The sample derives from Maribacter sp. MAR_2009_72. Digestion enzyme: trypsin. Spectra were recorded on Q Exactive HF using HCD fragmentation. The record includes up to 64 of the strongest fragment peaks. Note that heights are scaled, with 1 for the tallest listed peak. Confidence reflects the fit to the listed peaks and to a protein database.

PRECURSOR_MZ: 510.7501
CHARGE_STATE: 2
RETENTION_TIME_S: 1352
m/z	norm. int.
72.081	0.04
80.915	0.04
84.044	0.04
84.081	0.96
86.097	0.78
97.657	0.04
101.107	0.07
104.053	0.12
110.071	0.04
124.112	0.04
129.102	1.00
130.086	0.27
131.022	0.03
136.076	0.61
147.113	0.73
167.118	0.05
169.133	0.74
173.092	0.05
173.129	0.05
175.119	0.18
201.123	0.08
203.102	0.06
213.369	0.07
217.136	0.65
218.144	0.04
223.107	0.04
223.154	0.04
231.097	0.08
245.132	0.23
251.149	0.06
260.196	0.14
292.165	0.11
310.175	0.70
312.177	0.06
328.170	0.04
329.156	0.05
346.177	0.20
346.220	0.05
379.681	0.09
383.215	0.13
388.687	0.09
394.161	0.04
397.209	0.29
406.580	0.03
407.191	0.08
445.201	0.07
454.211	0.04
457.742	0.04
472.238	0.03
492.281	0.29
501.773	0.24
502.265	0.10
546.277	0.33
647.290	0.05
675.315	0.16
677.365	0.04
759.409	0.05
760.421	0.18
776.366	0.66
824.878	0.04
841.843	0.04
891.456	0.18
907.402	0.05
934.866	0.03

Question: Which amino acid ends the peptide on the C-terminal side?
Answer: It is arginine (R).

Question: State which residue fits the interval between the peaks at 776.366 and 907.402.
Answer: Observed difference: 131.036. Matching residue: methionine (M). Residue mass: 131.040.

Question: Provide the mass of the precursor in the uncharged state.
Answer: In daltons, 1019.486, from (m/z − 1.00728) × 2.

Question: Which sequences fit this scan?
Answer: LMTEYAHR (0.99)

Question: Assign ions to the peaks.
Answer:
- 84.044: imm. E-H2O
- 86.097: imm. L/I
- 104.053: imm. M
- 110.071: imm. H
- 136.076: imm. Y
- 175.119: y1
- 217.136: a2
- 245.132: b2
- 312.177: y2
- 328.170: b3-H2O
- 329.156: y5-H2O(2+)
- 346.177: b3
- 379.681: y6-H2O(2+)
- 383.215: y3
- 388.687: y6(2+)
- 394.161: int(TEY)
- 445.201: y7-H2O(2+)
- 454.211: y7(2+)
- 546.277: y4
- 675.315: y5
- 776.366: y6
- 907.402: y7

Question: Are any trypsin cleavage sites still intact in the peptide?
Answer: No.